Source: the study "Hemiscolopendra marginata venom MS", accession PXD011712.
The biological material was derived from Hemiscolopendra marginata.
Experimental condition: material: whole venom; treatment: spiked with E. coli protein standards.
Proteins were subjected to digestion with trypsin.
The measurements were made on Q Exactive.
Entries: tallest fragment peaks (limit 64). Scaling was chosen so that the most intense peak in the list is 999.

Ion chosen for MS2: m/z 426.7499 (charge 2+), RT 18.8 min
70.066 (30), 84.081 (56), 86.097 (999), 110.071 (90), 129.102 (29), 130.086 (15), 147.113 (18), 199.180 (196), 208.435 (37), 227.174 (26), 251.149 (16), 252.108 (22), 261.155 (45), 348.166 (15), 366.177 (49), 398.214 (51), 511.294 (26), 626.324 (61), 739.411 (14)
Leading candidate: LLDLHNK
Certainty: very weak
Also possible: ILDLHNK (very weak); ILDIHNK (very weak)
Precursor neutral mass: 851.485 Da
Matched peaks for the first candidate: 84.081 immonium K-NH3, 86.097 immonium L/I, 110.071 immonium H, 129.102 y1-H2O, 130.086 y1-NH3, 147.113 y1, 199.180 a2, 227.174 b2, 251.149 internal LH, 252.108 internal HN, 261.155 y2, 366.177 internal DLH, 398.214 y3, 511.294 y4, 626.324 y5, 739.411 y6